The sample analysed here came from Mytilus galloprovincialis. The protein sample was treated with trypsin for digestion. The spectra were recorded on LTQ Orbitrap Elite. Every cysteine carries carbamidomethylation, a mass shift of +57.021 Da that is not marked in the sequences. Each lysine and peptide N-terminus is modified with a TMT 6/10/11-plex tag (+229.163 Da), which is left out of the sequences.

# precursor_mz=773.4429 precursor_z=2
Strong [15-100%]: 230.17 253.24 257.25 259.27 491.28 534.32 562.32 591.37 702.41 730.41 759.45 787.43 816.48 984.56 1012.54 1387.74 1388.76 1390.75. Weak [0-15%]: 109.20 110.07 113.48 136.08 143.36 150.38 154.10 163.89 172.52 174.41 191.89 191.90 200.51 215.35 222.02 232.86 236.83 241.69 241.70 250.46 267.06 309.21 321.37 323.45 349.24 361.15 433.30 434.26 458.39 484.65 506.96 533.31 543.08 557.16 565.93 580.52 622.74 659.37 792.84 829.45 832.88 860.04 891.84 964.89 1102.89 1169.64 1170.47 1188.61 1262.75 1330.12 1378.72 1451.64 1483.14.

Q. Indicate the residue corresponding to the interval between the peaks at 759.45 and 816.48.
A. The gap is 57.03, which matches glycine (G), residue mass 57.02.

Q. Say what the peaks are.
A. 230.17 -> whole tag, 349.24 -> a1, 433.30 -> y2, 434.26 -> b2, 491.28 -> b3, 534.32 -> a4, 562.32 -> b4, 591.37 -> y4, 659.37 -> b5, 702.41 -> a6, 730.41 -> b6, 759.45 -> y6, 787.43 -> b7, 816.48 -> y7, 984.56 -> y9, 1012.54 -> b10, 1169.64 -> y12

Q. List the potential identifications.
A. FGGAPAGPAGTGK (prob. 0.99)

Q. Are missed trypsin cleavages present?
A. No, none.

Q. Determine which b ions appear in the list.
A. b2, b3, b4, b5, b6, b7 and b10.

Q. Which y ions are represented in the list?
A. y2, y4, y6, y7, y9 and y12.